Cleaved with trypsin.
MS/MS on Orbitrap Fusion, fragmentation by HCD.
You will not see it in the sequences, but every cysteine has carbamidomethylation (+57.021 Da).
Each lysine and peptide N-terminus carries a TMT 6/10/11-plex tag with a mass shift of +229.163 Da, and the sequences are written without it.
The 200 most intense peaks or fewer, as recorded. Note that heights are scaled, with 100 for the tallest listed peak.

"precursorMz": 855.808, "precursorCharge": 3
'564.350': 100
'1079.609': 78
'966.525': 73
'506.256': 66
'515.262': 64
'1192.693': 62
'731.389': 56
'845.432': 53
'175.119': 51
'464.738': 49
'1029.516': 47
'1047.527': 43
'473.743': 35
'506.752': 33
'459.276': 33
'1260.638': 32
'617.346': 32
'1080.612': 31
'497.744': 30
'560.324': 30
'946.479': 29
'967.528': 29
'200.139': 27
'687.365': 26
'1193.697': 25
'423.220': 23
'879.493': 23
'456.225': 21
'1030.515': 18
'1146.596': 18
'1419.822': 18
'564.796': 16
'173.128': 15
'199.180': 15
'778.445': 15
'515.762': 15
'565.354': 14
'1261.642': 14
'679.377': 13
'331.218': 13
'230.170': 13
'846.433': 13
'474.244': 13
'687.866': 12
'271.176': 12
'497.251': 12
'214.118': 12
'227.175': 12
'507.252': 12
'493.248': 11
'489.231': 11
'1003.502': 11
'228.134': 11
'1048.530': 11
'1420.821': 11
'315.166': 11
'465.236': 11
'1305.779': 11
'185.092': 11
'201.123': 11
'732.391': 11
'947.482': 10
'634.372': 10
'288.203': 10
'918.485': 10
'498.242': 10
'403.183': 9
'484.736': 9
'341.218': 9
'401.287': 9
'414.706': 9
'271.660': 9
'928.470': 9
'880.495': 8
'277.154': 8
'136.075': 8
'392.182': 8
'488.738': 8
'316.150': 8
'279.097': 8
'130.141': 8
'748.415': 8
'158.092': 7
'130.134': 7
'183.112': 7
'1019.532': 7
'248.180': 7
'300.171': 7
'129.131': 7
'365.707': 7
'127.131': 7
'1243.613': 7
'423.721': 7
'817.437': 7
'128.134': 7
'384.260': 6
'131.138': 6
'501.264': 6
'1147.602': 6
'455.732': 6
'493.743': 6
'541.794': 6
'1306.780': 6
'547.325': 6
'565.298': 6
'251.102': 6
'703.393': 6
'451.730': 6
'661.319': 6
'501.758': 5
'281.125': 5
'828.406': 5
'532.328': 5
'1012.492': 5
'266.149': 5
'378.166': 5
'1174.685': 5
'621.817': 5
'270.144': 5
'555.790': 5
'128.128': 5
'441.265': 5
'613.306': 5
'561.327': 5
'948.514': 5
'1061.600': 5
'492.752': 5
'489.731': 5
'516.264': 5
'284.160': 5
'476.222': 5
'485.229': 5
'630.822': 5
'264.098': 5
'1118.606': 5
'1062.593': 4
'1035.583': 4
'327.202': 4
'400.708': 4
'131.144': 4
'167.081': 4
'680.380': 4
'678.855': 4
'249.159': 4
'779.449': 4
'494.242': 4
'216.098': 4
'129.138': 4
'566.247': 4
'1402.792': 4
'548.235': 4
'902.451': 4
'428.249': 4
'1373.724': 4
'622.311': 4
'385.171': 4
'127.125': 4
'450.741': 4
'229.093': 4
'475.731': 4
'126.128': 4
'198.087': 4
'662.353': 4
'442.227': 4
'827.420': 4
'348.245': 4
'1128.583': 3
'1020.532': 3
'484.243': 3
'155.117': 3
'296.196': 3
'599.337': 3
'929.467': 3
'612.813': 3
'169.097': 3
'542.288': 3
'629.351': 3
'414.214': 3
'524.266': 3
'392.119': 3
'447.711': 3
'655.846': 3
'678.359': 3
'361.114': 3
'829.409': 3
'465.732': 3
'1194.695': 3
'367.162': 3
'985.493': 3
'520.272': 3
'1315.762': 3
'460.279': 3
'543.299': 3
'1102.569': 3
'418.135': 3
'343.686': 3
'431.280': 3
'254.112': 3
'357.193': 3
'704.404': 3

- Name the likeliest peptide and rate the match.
  TQTGNNTTVNIIISTVDYLLR
Confidence: 99%
Alternative assignments: none found

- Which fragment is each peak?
  reporter (126.128), reporter (127.125), reporter (127.131), reporter (128.128), reporter (128.134), reporter (129.131), reporter (129.138), reporter (130.134), reporter (130.141), reporter (131.138), reporter (131.144), immonium Y (136.075), y(1)-NH3+ (158.092), internal TV-CO (173.128), y(1)+ (175.119), internal TV-H2O (183.112), internal NT-H2O (198.087), internal II-CO (199.180), internal NI-CO (200.139), internal TV (201.123), internal VN (214.118), internal NT (216.098), internal II (227.175), internal NI (228.134), internal NN (229.093), tag ion (230.170), internal YL-CO (249.159), internal DY-CO (251.102), y(2)-NH3+ (271.176), internal YL (277.154), internal DY (279.097), y(2)+ (288.203), internal TVN (315.166), internal TVD (316.150), internal VNI (327.202), b(1)+ (331.218), internal NII (341.218), internal VDY (378.166), y(3)-NH3+ (384.260), internal DYL (392.182), y(3)+ (401.287), internal STVD (403.183), internal TVNI (428.249), a(2)+ (431.280), b(2)-H2O+ (441.265), b(2)+ (459.276), b(2)+ 13C (460.279), a(3)+ (532.328), b(3)-NH3+ (543.299), y(4)-NH3+ (547.325), b(3)+ (560.324), b(3)+ 13C (561.327), y(4)+ (564.350), y(4)+ 13C (565.354), b(4)-H2O+ (599.337), b(4)+ (617.346), y(5)-NH3+ (662.353), y(5)+ (679.377), y(5)+ 13C (680.380), a(5)+ (703.393), b(5)+ (731.389), b(5)+ 13C (732.391), y(6)+ (778.445), y(6)+ 13C (779.449), a(6)+ (817.437), b(6)-H2O+ (827.420), b(6)-NH3+ (828.406), b(6)-NH3+ 13C (829.409), b(6)+ (845.432), b(6)+ 13C (846.433), y(7)+ (879.493), y(7)+ 13C (880.495), a(7)+ (918.485), b(7)-H2O+ (928.470), b(7)-H2O+ 13C (929.467), b(7)+ (946.479), b(7)+ 13C (947.482), y(8)-H2O+ (948.514), y(8)+ (966.525), y(8)+ 13C (967.528), a(8)+ (1019.532), a(8)+ 13C (1020.532), b(8)-H2O+ (1029.516), b(8)-H2O+ 13C (1030.515), b(8)+ (1047.527), b(8)+ 13C (1048.530), y(9)-H2O+ (1061.600), y(9)+ (1079.609), y(9)+ 13C (1080.612), a(9)+ (1118.606), b(9)-H2O+ (1128.583), b(9)+ (1146.596), b(9)+ 13C (1147.602), y(10)-H2O+ (1174.685), y(10)+ (1192.693), y(10)+ 13C (1193.697), y(10)+ 13C2 (1194.695), b(10)-NH3+ (1243.613), b(10)+ (1260.638), b(10)+ 13C (1261.642), y(11)+ (1305.779), y(11)+ 13C (1306.780), b(11)+ (1373.724), y(12)-NH3+ (1402.792), y(12)+ (1419.822), y(12)+ 13C (1420.821)